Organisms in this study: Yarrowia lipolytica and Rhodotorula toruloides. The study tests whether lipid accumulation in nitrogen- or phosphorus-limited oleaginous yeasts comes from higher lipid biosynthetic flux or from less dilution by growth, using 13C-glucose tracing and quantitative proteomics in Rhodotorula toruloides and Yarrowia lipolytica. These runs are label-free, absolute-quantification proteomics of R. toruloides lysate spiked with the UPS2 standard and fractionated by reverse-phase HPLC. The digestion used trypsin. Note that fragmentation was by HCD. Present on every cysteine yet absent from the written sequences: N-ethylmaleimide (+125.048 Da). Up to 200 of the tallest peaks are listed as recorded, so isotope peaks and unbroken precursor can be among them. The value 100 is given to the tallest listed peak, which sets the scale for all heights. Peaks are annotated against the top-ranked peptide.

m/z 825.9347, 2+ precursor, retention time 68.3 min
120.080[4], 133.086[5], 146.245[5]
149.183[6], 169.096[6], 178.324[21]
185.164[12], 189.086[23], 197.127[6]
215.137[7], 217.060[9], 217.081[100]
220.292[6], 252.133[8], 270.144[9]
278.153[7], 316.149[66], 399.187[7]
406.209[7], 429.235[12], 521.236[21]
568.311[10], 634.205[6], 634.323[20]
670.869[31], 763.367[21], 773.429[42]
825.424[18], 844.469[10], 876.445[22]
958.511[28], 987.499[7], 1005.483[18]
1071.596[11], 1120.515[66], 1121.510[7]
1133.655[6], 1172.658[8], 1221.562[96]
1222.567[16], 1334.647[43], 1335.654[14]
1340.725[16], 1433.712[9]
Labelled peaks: 773.429: y7, 844.469: y8, 958.511: y9, 1071.596: y10, 1340.725: y13, 670.869: y13^2, 120.080: imm(F)
Call: FYPATINAPPSAFVR
Match confidence: 90%
Not ruled out: nothing close
Modifications: none | Formula: C79H115N19O20 | Monoisotopic mass: 1649.8566 Da | Error: -1.0 ppm | Bond coverage: 5 of 14 | Observed mass: 1649.855 Da | Order not fixed by the main ion series: F1-Y2, P3-T5, P9-R15
Likely also present: SEVLTDELELDQMK/2 at m/z 825.40, with 217.081: b2, 278.153: y2, 316.149: b3, 406.209: y3, 429.235: b4, 521.236: y4, 634.323: y5, 763.367: y6, 876.445: y7, 1120.515: y9, 1221.562: y10, 1334.647: y11, 1433.712: y12